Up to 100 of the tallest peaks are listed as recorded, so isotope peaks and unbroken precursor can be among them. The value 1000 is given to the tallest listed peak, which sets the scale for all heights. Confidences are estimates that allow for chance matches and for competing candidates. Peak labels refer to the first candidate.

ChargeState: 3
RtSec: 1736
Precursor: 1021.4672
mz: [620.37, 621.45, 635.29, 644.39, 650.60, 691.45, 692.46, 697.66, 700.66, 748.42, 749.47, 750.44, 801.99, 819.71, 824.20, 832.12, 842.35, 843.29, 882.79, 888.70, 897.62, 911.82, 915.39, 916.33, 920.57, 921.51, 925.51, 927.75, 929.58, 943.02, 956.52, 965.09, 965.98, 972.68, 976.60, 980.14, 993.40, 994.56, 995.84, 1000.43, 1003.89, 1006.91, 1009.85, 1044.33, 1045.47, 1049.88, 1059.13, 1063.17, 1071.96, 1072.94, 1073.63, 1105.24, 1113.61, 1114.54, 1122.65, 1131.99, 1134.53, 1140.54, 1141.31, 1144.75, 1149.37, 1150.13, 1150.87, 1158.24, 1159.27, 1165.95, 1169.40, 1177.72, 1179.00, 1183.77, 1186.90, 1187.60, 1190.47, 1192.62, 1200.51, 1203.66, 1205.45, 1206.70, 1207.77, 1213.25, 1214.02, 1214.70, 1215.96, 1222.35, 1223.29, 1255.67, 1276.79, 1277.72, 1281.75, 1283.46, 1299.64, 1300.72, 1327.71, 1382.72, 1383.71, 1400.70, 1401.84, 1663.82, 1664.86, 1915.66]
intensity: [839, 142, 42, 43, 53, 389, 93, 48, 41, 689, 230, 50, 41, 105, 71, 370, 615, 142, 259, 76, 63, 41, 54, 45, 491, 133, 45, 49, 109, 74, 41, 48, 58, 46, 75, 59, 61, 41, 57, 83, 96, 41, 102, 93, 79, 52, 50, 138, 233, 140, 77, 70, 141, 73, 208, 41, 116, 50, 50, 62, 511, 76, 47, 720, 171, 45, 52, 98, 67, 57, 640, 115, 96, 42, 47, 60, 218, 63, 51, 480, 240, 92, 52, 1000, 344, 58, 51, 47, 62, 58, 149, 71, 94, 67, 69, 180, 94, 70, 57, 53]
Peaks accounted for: y5 620.37; y6 691.45; y7 748.42; y9 920.57; y11 1134.53; y13 1276.79; y17 2+ 832.12; y18 2+ 882.79; y20 2+ 995.84; y21 2+ 1044.33; b11 1299.64; b12 1400.70; b18 2+ 965.09; b20 2+ 1071.96; b21 2+ 1122.65; b22 2+ 1158.24; b23 2+ 1186.90; b24 2+ 1222.35; b26 2+ 1327.71; y12-H2O 1187.60; b12-H2O 1382.72; b12-NH3 1383.71; b20-H2O 2+ 1063.17; b21-H2O 2+ 1113.61; b22-H2O 2+ 1149.37; b23-H2O 2+ 1177.72; b24-H2O 2+ 1213.25; b17 2+ or y27 3+ 929.58; y5 M+1 621.45; y6 M+1 692.46; y9 M+1 921.51; y13 M+1 1277.72; b11 M+1 1300.72; b12 M+1 1401.84
Candidate peptides:
#1 EM(ox)AHDDNM(ox)PILTPTSTAADVTAGAPNSFR: confident
Molecular formula: C127H200N36O48S2 | Calculated monoisotopic mass: 3061.3757 Da | Precursor mass error: +1.3 ppm | Explained intensity: 62% | Bond coverage: 12 of 28 | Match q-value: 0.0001 | Precursor neutral mass: 3061.380 Da

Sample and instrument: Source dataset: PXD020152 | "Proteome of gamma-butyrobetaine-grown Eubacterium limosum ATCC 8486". Organism(s): Eubacterium limosum. Peptides were produced with trypsin as the protease. MS/MS acquired on Orbitrap Fusion. Fragment tolerance: 0.5 m/z.